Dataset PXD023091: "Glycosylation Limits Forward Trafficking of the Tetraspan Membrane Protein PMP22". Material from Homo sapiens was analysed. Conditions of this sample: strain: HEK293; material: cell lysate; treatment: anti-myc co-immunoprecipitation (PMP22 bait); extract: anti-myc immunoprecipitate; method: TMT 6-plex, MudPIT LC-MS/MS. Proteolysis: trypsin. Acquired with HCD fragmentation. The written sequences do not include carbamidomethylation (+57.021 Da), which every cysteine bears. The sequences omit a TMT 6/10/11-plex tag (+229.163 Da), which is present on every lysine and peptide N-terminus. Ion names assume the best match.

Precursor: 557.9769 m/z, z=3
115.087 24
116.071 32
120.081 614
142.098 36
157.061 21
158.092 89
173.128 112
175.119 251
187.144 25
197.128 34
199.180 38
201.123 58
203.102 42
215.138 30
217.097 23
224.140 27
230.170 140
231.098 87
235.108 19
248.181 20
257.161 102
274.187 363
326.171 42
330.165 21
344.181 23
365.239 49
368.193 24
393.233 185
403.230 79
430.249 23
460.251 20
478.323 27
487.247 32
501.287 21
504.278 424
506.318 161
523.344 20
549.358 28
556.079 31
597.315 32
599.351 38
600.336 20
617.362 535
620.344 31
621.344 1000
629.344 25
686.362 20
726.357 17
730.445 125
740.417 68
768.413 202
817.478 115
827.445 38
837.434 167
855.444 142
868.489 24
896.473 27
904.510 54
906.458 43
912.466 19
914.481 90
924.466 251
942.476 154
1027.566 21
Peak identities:
175.119	y1
274.187	y2
403.230	y3
504.278	y4
617.362	y5
730.445	y6
817.478	y7
904.510	y8
393.233	b1
506.318	b2
621.344	b3
768.413	b4
855.444	b5
942.476	b6
158.092	y1-NH3
257.161	y2-NH3
487.247	y4-NH3
599.351	y5-H2O
600.336	y5-NH3
837.434	b5-H2O
924.466	b6-H2O
365.239	a1
478.323	a2
740.417	a4
827.445	a5
914.481	a6
173.128	internal SI-CO
187.144	internal IT-CO
197.128	internal IT-H2O
201.123	internal SI
203.102	internal TE-CO
215.138	internal IT
217.097	internal FS-H2O
231.098	internal TE
235.108	internal FS
326.171	internal ITE-H2O
330.165	internal TEV
344.181	internal ITE
120.081	imm. F
230.170	whole tag
Best match: YLDFSSIITEVR
Assignment confidence: 0.99
Modifications: only the fixed ones; Elemental formula: C74[13C]4H123N16[15N]O23; Mass error: +0.4 ppm; Share of listed intensity explained: 91%; Bonds covered: 11 of 11; From protein: Keratin, type II cytoskeletal 78 (KRT78, Q8N1N4); Location: 275-286; Species: Homo sapiens; Neutral mass: 1670.909 Da; Order taken from the database: none